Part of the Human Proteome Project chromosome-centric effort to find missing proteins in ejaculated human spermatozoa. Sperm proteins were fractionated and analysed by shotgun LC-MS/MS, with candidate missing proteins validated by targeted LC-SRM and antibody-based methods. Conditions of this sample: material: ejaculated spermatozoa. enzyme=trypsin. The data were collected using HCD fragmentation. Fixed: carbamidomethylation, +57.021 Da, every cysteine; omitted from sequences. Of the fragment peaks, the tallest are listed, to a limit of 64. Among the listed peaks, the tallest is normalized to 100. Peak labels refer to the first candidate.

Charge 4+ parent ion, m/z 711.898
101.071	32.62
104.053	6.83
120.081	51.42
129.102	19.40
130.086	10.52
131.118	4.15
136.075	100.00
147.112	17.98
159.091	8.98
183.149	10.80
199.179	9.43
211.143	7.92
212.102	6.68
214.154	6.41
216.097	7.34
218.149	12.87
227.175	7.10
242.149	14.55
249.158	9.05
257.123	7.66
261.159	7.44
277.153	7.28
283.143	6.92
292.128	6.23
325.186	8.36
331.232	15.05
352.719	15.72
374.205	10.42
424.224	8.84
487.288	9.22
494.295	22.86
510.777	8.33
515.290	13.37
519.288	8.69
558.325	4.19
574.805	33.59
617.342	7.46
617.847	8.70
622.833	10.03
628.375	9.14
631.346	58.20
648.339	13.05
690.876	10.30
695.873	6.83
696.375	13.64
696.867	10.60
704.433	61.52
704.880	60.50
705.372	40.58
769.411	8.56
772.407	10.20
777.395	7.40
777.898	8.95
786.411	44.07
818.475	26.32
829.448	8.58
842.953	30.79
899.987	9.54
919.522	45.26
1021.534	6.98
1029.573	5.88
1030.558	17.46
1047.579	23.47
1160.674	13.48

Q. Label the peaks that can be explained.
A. y1 = 147.112 | y2 = 218.149 | y3 = 331.232 | y4 = 494.295 | y6 = 704.433 | y6++ = 352.719 | y7 = 818.475 | y8 = 919.522 | y9 = 1047.579 | y10 = 1160.674 | b5 = 628.375 | b8++ = 510.777 | b9++ = 574.805 | b10++ = 631.346 | b11++ = 704.880 | b12++ = 786.411 | b13++ = 842.953 | y1-H2O = 129.102 | y1-NH3 = 130.086 | y9-H2O = 1029.573 | y9-NH3 = 1030.558 | y9-H2O++ = 515.290 | b10-NH3++ = 622.833 | b11-H2O++ = 695.873 | b12-NH3++ = 777.898 | int PL-CO = 183.149 | int LL-CO = 199.179 | int PL = 211.143 | int NP = 212.102 | int QL-CO = 214.154 | int TN = 216.097 | int LL = 227.175 | int QL = 242.149 | int YL-CO = 249.158 | int QQ = 257.123 | int LF = 261.159 | int YL = 277.153 | int YQ = 292.128 | int NPL = 325.186 | int PLY = 374.205 | int LFY = 424.224 | int PLYL = 487.288 | int PLYLA = 558.325 | imm. Q = 101.071 | imm. F = 120.081 | imm. Y = 136.075

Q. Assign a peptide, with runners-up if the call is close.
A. RKTLETYQQLFYLLQTNPLYLAK
Confidence: almost certain
Next best: none close